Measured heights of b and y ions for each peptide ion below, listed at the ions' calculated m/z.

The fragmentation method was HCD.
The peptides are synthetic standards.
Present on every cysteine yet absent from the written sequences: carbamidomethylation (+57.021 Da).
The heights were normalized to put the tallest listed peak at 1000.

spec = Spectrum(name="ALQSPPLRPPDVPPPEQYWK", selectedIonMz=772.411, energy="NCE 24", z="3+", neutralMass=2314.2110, peak_list=[(147.113, 26, "y1"), (185.128, 157, "b2"), (313.187, 243, "b3"), (333.192, 27, "y2"), (400.219, 197, "b4"), (497.272, 19, "b5"), (522.761, 314, "y8++"), (726.862, 21, "y12++"), (909.981, 143, "y15++"), (910.489, 176, "b17++"), (947.462, 113, "y7"), (958.507, 1000, "y16++"), (1002.023, 709, "y17++"), (1044.515, 113, "y8"), (1066.052, 94, "y18++"), (1143.583, 28, "y9"), (1271.711, 47, "b12")])

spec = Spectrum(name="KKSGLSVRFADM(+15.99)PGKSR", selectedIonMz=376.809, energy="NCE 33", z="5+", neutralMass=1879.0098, peak_list=[(129.102, 545, "b2++"), (175.119, 325, "y1"), (195.627, 18, "y3++"), (201.127, 18, "b6+++"), (224.137, 17, "y4++"), (257.197, 24, "b2"), (257.671, 11, "b5++"), (262.151, 503, "y2"), (272.664, 1000, "y5++"), (286.184, 6, "b8+++"), (301.187, 8, "b6++"), (335.206, 6, "b9+++"), (346.181, 137, "y6++"), (350.721, 6, "b7++"), (358.885, 17, "b10+++"), (390.246, 341, "y3"), (394.201, 54, "y10+++"), (397.228, 78, "b11+++"), (401.251, 21, "b4"), (403.695, 35, "y7++"), (427.224, 109, "y11+++"), (428.772, 10, "b8++"), (439.213, 29, "y8++"), (446.240, 8, "b12+++"), (447.267, 688, "y4"), (456.235, 354, "y12+++"), (493.929, 17, "y13+++"), (502.306, 7, "b9++"), (512.748, 18, "y9++"), (512.937, 13, "y14+++"), (537.825, 16, "b10++"), (541.947, 14, "y15+++"), (544.320, 789, "y5"), (590.798, 14, "y10++"), (595.338, 65, "b11++"), (640.332, 8, "y11++"), (683.848, 27, "y12++"), (691.356, 15, "y6"), (806.383, 8, "y7")])

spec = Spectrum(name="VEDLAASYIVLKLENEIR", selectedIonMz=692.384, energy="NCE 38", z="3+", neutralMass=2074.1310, peak_list=[(175.119, 773, "y1"), (229.118, 1000, "b2"), (288.203, 215, "y2"), (344.145, 824, "b3"), (451.259, 96, "y7++"), (531.289, 231, "y4"), (660.331, 285, "y5"), (738.925, 96, "y12++"), (773.415, 787, "y6"), (901.510, 816, "y7"), (1014.594, 727, "y8"), (1113.663, 837, "y9"), (1226.747, 249, "y10"), (1389.810, 146, "y11"), (1476.842, 236, "y12")])

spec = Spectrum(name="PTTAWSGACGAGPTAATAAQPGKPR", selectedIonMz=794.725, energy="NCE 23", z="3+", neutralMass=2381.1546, peak_list=[(199.108, 147, "b2"), (272.172, 120, "y2"), (277.674, 35, "y5++"), (300.155, 102, "b3"), (341.703, 14, "y6++"), (371.193, 395, "b4"), (377.222, 17, "y7++"), (412.741, 31, "y8++"), (457.288, 16, "y4"), (463.264, 39, "y9++"), (498.783, 27, "y10++"), (534.301, 29, "y11++"), (554.341, 426, "y5"), (557.272, 390, "b5"), (633.352, 133, "y13++"), (644.304, 232, "b6"), (661.862, 192, "y14++"), (682.399, 95, "y6"), (697.381, 65, "y15++"), (701.325, 20, "b7"), (725.892, 226, "y16++"), (753.437, 179, "y7"), (772.362, 113, "b8"), (805.907, 376, "y17++"), (824.474, 107, "y8"), (841.426, 167, "y18++"), (869.936, 677, "y19++"), (913.452, 1000, "y20++"), (925.521, 160, "y9"), (932.393, 73, "b9"), (989.415, 34, "b10"), (996.559, 123, "y10"), (1006.492, 551, "y21++"), (1042.010, 137, "y22++"), (1060.452, 102, "b11"), (1067.596, 46, "y11"), (1092.534, 197, "y23++"), (1117.473, 58, "b12"), (1143.058, 57, "y24++"), (1265.696, 23, "y13")])

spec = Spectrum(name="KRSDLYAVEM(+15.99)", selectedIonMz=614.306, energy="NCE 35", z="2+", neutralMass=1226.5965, peak_list=[(166.053, 1000, "y1"), (285.203, 32, "b2"), (295.096, 336, "y2"), (300.677, 5, "b5++"), (372.235, 11, "b3"), (382.208, 41, "b6++"), (394.164, 81, "y3"), (417.727, 166, "b7++"), (465.201, 25, "y4"), (467.261, 74, "b8++"), (487.262, 170, "b4"), (531.783, 41, "b9++"), (550.258, 8, "y9++"), (600.346, 89, "b5"), (628.265, 6, "y5"), (763.410, 151, "b6"), (834.447, 447, "b7"), (933.515, 303, "b8"), (1062.558, 161, "b9")])

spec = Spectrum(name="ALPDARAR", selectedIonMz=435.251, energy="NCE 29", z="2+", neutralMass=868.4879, peak_list=[(175.119, 46, "y1"), (185.128, 65, "b2"), (237.151, 588, "y4++"), (246.156, 13, "y2"), (294.664, 12, "y5++"), (343.191, 1000, "y6++"), (399.733, 99, "y7++"), (473.294, 67, "y4"), (588.321, 41, "y5"), (624.346, 39, "b6"), (685.374, 270, "y6"), (695.383, 5, "b7")])